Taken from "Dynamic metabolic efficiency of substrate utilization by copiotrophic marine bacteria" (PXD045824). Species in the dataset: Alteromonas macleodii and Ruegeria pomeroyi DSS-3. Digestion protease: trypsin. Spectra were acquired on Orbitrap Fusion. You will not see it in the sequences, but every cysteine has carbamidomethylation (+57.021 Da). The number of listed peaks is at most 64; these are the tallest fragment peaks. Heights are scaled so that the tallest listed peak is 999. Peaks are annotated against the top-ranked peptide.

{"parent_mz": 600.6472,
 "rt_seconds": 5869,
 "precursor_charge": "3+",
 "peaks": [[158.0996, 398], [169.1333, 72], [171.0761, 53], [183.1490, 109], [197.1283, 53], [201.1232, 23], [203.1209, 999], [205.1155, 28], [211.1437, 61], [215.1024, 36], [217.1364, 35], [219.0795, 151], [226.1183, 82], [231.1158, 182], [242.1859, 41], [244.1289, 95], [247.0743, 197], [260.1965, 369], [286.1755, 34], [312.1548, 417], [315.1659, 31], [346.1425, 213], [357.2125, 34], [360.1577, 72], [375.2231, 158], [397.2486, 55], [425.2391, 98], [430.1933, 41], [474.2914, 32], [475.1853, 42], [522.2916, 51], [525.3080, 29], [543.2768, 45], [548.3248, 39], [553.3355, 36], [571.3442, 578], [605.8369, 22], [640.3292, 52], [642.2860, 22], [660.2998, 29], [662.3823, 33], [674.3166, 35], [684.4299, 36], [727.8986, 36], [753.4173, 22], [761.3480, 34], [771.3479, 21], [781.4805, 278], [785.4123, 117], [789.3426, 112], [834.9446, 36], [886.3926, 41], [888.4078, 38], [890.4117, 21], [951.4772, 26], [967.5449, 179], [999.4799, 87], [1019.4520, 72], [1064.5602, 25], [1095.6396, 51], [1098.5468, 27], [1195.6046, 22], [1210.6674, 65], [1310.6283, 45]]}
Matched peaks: 260.1965 y2 +LK, 375.2231 y3 +D, 474.2914 y4 +V, 571.3442 y5 +P, 286.1755 y5++, 684.4299 y6 +L, 781.4805 y7 +P, 967.5449 y9 +GE, 1095.6396 y10 +K, 548.3248 y10++, 1210.6674 y11 +D, 605.8369 y11++, 662.3823 y12++ +L, 727.8986 y13++ +M, 785.4123 y14++ +D, 834.9446 y15++ +V, 231.1158 b2 +MV, 346.1425 b3 +D, 890.4117 b8, 1019.4520 b9 +E, 242.1859 y2-H2O, 357.2125 y3-H2O, 553.3355 y5-H2O, 203.1209 a2, 169.1333 int(PV-CO), 183.1490 int(PL-CO), 197.1283 int(PV), 211.1437 int(PL), 215.1024 int(VD), 219.0795 int(DM-CO), 244.1289 int(DK), 247.0743 int(DM), 312.1548 int(PVD), 315.1659 int(KGE), 360.1577 int(DML), 425.2391 int(LPVD), 430.1933 int(DKGE), 475.1853 int(DMLD), 522.2916 int(PLPVD)
Ranking:
- MVDMLDKGEPLPVDLK - 99%
Modified residues: none
Formula: C79H134N18O25S2
Monoisotopic mass: 1798.9209 Da
Error: -0.6 ppm
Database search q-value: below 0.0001